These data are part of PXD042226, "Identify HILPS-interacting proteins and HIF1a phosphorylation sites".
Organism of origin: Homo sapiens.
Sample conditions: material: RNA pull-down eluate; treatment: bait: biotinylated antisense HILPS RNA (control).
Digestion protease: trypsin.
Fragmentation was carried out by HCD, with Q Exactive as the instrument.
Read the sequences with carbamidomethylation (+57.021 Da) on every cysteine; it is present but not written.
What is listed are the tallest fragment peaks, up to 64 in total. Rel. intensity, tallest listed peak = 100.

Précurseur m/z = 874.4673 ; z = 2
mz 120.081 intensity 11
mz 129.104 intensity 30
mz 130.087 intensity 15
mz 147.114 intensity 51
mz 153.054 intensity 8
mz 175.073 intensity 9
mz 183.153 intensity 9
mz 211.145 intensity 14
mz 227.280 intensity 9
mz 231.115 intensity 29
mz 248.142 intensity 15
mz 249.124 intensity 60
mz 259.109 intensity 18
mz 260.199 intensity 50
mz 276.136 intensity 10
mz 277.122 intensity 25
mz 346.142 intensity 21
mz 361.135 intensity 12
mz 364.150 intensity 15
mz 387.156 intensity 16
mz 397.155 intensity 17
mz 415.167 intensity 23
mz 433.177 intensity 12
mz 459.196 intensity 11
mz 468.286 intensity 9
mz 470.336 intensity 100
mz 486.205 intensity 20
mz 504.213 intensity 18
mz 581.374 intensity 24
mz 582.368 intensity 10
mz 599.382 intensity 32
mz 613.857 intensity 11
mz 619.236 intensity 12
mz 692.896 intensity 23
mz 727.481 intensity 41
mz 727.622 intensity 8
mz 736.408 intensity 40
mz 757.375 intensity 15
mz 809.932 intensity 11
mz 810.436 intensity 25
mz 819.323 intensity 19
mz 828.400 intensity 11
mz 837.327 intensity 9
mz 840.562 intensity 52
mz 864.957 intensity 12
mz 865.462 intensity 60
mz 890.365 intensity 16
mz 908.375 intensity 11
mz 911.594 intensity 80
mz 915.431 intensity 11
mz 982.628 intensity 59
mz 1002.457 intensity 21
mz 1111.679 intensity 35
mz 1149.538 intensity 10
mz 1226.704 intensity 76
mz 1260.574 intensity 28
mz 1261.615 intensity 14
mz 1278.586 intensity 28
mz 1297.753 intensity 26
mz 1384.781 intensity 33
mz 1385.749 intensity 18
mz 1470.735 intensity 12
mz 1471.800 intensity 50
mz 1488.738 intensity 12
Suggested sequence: Q(deam)FSSADEAALKEPIIK, probability 0.99
Elemental formula: C78H126N18O27 | Monoisotopic mass: 1746.9040 Da | Matched intensity: 81% | Bond coverage: 14 of 15 | Neutral mass: 1746.920 Da
Assigned peaks: 120.081 is Imm-F; 129.104 is y(1)-H2O+; 130.087 is y(1)-NH3+; 147.114 is y(1)+; 175.073 is int SS; 211.145 is int PI; 249.124 is a(2)+; 259.109 is b(2)-H2O+; 260.199 is y(2)+; 277.122 is b(2)+; 346.142 is b(3)-H2O+; 361.135 is int SSAD; 364.150 is b(3)+; 387.156 is int ADEA; 433.177 is b(4)-H2O+; 468.286 is int LKEP; 470.336 is y(4)+; 504.213 is b(5)-H2O+; 581.374 is y(5)-H2O+; 599.382 is y(5)+; 613.857 is y(11)++; 619.236 is b(6)-H2O+; 692.896 is y(13)++; 727.481 is y(6)+; 736.408 is y(14)++; 809.932 is y(15)++; 819.323 is b(8)-H2O+; 837.327 is b(8)+; 840.562 is y(7)+; 865.462 is parent-H2O++; 890.365 is b(9)-H2O+; 908.375 is b(9)+; 911.594 is y(8)+; 982.628 is y(9)+; 1111.679 is y(10)+; 1149.538 is b(11)+; 1226.704 is y(11)+; 1260.574 is b(12)-H2O+; 1278.586 is b(12)+; 1297.753 is y(12)+; 1384.781 is y(13)+; 1470.735 is b(14)-H2O+; 1471.800 is y(14)+; 1488.738 is b(14)+